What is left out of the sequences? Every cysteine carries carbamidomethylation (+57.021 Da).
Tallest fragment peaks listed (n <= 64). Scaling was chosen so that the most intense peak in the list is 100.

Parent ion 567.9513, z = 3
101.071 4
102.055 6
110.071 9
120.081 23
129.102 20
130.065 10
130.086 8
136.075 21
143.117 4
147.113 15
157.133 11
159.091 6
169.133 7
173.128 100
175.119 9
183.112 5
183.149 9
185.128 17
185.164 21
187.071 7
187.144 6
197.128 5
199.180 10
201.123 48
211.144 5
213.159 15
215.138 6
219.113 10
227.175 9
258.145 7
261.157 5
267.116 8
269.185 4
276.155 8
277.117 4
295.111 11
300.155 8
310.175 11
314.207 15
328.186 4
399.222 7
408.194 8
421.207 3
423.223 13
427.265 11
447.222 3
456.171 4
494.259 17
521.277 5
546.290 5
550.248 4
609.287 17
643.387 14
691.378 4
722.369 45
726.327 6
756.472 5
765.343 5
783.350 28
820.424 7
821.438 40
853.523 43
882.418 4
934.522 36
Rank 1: YMILLGEVGGTEEYK
Probability correct: 50%
Could also be: YMLLLGEVGGTEEYK (50%)
These differ only by I and L, which have the same mass.
Peak identities (top candidate): y1 at 147.113 | y2 at 310.175 | y6 at 726.327 | y7 at 783.350 | y8 at 882.418 | b2 at 295.111 | b3 at 408.194 | b4 at 521.277 | b6 at 691.378 | b7 at 820.424 | y1-H2O at 129.102 | y1-NH3 at 130.086 | y3-H2O at 421.207 | y4-H2O at 550.248 | y7-H2O at 765.343 | a2 at 267.116 | immonium E at 102.055 | immonium Y at 136.075

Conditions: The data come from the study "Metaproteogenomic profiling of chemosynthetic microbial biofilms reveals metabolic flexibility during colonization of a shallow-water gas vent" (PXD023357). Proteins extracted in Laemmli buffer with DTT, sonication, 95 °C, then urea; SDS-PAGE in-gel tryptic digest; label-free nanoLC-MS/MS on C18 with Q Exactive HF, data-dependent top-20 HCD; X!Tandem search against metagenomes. Sample details: organism: microbial mat metagenome (Epsilon- and Gammaproteobacteria); material: filamentous microbial biofilm; setting: shallow-water marine gas vent, about 3 m depth; extract: total protein, Laemmli buffer and urea, in-gel trypsin digest; method: label-free nanoLC-MS/MS, C18, Q Exactive HF, data-dependent acquisition. Peptides were generated by digestion with trypsin.